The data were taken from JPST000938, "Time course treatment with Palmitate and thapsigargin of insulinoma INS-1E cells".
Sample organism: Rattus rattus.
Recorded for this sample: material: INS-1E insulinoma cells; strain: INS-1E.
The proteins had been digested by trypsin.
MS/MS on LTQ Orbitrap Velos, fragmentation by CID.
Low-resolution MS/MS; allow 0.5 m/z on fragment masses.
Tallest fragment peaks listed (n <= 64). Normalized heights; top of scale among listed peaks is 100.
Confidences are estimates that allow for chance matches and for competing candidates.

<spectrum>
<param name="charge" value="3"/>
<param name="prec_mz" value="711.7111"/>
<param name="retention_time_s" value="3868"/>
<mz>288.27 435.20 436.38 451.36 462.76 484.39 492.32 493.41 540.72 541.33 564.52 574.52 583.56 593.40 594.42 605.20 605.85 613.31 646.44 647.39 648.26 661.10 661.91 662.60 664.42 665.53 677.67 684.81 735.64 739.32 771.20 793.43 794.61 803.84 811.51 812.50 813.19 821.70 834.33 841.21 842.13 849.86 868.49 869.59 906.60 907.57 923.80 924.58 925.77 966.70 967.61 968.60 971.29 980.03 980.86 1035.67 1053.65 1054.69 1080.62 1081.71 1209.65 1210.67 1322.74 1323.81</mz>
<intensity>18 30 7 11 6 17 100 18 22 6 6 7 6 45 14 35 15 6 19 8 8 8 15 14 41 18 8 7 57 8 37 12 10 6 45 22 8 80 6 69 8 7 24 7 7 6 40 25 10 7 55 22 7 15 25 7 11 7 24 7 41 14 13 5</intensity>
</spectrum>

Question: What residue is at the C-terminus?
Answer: Arginine, written R.

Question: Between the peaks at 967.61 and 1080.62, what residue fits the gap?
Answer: The two peaks differ by 113.01; this matches leucine or isoleucine (L/I), residue mass 113.08.

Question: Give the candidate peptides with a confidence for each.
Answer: [iTRAQ8plex]-ATFDEVLELM[Oxidation]ATGFLR
Reliability: 99%

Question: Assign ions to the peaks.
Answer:
- 288.27: y2
- 435.20: y3
- 436.38: y3+i
- 462.76: y8^2
- 484.39: b6^2
- 492.32: y4
- 493.41: y4+i
- 593.40: y5
- 594.42: y5+i
- 605.20: b8^2
- 646.44: y6-H2O
- 661.91: b9^2
- 664.42: y6
- 665.53: y6+i
- 735.64: b10^2
- 739.32: b4
- 771.20: b11^2
- 793.43: y7-H2O
- 811.51: y7
- 812.50: y7+i
- 821.70: b12^2
- 841.21: b13-H2O^2
- 868.49: b5
- 869.59: b5+i
- 906.60: y8-H2O
- 923.80: b14^2
- 967.61: b6
- 968.60: b6+i
- 971.29: b15-H2O^2
- 980.03: b15^2
- 1035.67: y9-H2O
- 1053.65: y9
- 1054.69: y9+i
- 1080.62: b7
- 1081.71: b7+i
- 1209.65: b8
- 1210.67: b8+i
- 1322.74: b9
- 1323.81: b9+i

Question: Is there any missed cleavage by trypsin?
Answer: Zero.

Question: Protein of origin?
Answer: HEAT repeat containing 5B (Heatr5b, A0ABK0LGW6, Rattus norvegicus), residues 273 to 288.